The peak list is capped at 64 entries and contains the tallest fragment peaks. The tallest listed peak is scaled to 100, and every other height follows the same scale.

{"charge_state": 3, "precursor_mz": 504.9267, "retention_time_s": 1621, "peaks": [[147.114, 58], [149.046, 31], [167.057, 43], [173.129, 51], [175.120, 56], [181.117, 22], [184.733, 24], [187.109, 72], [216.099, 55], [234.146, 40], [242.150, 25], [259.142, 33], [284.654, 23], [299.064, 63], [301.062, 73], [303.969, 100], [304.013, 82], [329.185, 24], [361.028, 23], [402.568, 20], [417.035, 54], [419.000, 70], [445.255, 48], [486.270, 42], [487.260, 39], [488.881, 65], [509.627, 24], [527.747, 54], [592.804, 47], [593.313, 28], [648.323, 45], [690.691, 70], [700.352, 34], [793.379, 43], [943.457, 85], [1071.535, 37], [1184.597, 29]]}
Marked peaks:
147.11  y1 +K
234.15  y2 +S
943.46  y8
1071.54  y9 +Q
1184.60  y10 +I
592.80  y10^2+
700.35  y12^2+ +SQ
329.19  b3 +LSQ
527.75  y9-17^2+
648.32  y11-17^2+
173.13  a2
Call: LSQIQDSQHEISK
Match probability: 0.90
Other candidates: n/a
Mods: none | Formula: C63H105N19O24 | Mass error: +0.2 ppm | Cleavages seen: 6 of 12 | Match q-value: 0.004 | Source protein: Epidermal growth factor receptor substrate 15-like 1 isoform X1 (eps15l1a, A0A8M9PFY2) | Protein positions: 588-600 | Species: Danio rerio | Order taken from the database: S2-Q3, D6-I11

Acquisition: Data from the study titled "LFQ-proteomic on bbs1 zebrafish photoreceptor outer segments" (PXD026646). Sample source (organism): Danio rerio. The sample: material: photoreceptor outer segments (retina); genotype: bbs1 knockout; time: adult, 5 months; extract: sucrose gradient enriched outer segments. The proteins underwent trypsin digestion. Spectra were recorded on Q Exactive HF using HCD fragmentation.